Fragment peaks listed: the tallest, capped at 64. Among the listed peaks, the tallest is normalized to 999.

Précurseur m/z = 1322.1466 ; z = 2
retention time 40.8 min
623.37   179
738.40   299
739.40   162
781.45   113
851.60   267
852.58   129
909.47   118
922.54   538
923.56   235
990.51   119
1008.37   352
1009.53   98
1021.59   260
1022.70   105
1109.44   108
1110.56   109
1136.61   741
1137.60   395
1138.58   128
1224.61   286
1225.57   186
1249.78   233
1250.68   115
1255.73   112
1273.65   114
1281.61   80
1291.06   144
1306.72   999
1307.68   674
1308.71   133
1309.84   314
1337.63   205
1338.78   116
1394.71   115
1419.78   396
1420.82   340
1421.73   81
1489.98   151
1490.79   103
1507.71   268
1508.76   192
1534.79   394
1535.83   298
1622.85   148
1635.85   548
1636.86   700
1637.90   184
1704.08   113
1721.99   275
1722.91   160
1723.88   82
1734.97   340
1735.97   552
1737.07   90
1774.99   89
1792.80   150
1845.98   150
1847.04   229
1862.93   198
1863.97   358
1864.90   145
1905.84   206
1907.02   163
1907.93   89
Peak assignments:
y5	623.37
y6 +D	738.40
y7 +I	851.60
y8 +A	922.54
y9 +V	1021.59
y10 +D	1136.61
y11 +I	1249.78
y12 +G	1306.72
y13 +L	1419.78
y14 +D	1534.79
y15 +T	1635.85
y16 +V	1734.97
y17 +Q	1862.93
b8	781.45
b9 +Q	909.47
b10 +V	1008.37
b11 +T	1109.44
b12 +D	1224.61
b13 +L	1337.63
b14 +G	1394.71
b15 +I	1507.71
b16 +D	1622.85
b17 +V	1721.99
b18 +A	1792.80
b19 +I	1905.84
y17-17	1845.98
b10-18	990.51
y6+i	739.40
y7+i	852.58
y8+i	923.56
b10+i	1009.53
y9+i	1022.70
y10+i	1137.60
b12+i	1225.57
y11+i	1250.68
y12+i	1307.68
b13+i	1338.78
y13+i	1420.82
b15+i	1508.76
y14+i	1535.83
b17+i	1722.91
b19+i	1907.02
Match: SM(+15.99)AEAAGFQVTDLGIDVAIDTFVEK
Match confidence: 0.99
Other candidates: n/a
PTMs: oxidation on M2 | Chemical formula: C116H183N27O41S | Calculated monoisotopic mass: 2642.2785 Da | Precursor error: +0.0 ppm | Explained intensity: 73% | Source protein: Quaternary-amine-specific corrinoid protein (mtqC, P0DX07) | Protein's organism: Eubacterium limosum | Observed mass: 2642.279 Da | Order not shown by the fragments: S1-F8, T21-K25

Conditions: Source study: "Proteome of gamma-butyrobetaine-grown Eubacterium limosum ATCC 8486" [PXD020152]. The sample derives from Eubacterium limosum. Proteolysis: trypsin. For these measurements the instrument was Orbitrap Fusion. Fragment masses are of low resolution, good to about 0.5 m/z.